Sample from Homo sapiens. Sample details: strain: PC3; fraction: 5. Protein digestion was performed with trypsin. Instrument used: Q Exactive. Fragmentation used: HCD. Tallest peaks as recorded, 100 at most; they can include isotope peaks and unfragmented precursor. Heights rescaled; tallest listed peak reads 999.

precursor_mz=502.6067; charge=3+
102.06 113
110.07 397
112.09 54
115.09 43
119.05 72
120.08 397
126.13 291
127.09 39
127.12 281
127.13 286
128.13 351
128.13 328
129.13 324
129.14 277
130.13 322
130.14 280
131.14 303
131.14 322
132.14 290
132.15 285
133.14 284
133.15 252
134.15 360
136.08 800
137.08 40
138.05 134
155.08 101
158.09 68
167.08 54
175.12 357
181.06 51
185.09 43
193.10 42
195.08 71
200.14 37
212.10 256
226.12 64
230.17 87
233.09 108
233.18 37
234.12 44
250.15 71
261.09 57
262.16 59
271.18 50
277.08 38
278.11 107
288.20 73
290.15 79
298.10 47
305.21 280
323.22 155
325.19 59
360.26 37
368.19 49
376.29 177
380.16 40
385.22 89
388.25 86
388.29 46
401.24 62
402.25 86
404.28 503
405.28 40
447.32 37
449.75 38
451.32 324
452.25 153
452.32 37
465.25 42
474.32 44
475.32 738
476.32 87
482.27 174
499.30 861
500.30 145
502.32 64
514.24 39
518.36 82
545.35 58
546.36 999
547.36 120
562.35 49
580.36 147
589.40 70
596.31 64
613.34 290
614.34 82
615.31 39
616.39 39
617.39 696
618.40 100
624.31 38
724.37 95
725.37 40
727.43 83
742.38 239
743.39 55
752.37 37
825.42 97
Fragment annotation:
m/z 175.12: y(1)
m/z 288.20: y(2)
m/z 402.25: y(3)
m/z 499.30: y(4)
m/z 250.15: y(4)(2+)
m/z 613.34: y(5)
m/z 742.38: y(6)
m/z 404.28: b(1)
m/z 475.32: b(2)
m/z 546.36: b(3)
m/z 617.39: b(4)
m/z 158.09: y(1)-NH3
m/z 271.18: y(2)-NH3
m/z 385.22: y(3)-NH3
m/z 482.27: y(4)-NH3
m/z 596.31: y(5)-NH3
m/z 724.37: y(6)-H2O
m/z 825.42: y(7)-CH4SO
m/z 376.29: a(1)
m/z 447.32: a(2)
m/z 518.36: a(3)
m/z 589.40: a(4)
m/z 212.10: int. NP
m/z 277.08: int. M[Oxidation]E
m/z 325.19: int. PNL
m/z 102.06: E immonium
m/z 112.09: R-NH3 immonium
m/z 305.21: intact tag
m/z 126.13: reporter ion
m/z 127.12: reporter ion
m/z 127.13: reporter ion
m/z 128.13: reporter ion
m/z 128.13: reporter ion
m/z 129.13: reporter ion
m/z 129.14: reporter ion
m/z 130.13: reporter ion
m/z 130.14: reporter ion
m/z 131.14: reporter ion
m/z 131.14: reporter ion
m/z 132.14: reporter ion
m/z 132.15: reporter ion
m/z 133.14: reporter ion
m/z 133.15: reporter ion
m/z 134.15: reporter ion
m/z 405.28: b(1) iso1
m/z 476.32: b(2) iso1
m/z 500.30: y(4) iso1
m/z 547.36: b(3) iso1
m/z 614.34: y(5) iso1
m/z 618.40: b(4) iso1
m/z 743.39: y(6) iso1
Candidate: [TMTpro]-VAAAM[Oxidation]ENPNLR (confident)
Modifications: a TMTpro tag on the N-terminus and oxidation on M5 | Elemental formula: C57[13C]7H109N17[15N]2O20S | Precursor mass error: -0.7 ppm | Intensity explained: 72% | Backbone bonds with an ion: 10 of 10 | Taxon: Homo sapiens